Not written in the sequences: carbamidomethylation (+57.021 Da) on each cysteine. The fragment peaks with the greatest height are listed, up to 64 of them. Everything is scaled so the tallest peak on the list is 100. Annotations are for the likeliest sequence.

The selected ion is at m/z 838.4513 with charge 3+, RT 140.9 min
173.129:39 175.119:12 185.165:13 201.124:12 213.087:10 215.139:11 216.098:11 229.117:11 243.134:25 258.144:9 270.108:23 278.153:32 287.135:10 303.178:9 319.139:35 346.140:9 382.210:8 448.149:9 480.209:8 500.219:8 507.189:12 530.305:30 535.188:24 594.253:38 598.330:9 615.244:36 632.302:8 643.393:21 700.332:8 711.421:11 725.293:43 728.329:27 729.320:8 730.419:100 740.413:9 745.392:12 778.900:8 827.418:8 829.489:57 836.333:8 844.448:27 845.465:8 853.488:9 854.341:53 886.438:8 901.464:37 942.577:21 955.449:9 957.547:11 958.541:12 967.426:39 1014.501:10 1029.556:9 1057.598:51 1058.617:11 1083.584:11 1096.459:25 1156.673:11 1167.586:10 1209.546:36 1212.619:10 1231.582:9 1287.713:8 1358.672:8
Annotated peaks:
175.12: y1 +R
303.18: y2 +Q
530.31: y4 +NI
643.39: y5 +L
730.42: y6 +S
829.49: y7 +V
942.58: y8 +L
1057.60: y9 +D
1156.67: y10 +V
1287.71: y11 +M
778.90: y14++ +PDG
632.30: b5
745.39: b6 +L
844.45: b7 +V
957.55: b8 +L
827.42: b7-NH3
270.11: int PDG
346.14: int MVD
500.22: int PDGMV
615.24: int PDGMVD
Best hit: FVQEQLVLPDGMVDLVSLNIQR
Conf.: near certain
Modifications: none; Chemical formula: C112H185N29O34S; Precursor mass error: -1.5 ppm; Share of listed intensity explained: 38%; Cleavages seen: 14 of 21; Organism: Nematostella vectensis; Precursor neutral mass: 2512.332 Da; Order not fixed by the main ion series: F1-Q5, P9-G11, N19-I20

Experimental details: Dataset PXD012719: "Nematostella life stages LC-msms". Organism(s): Nematostella vectensis. The sample was digested using trypsin. These are HCD spectra acquired on Q Exactive.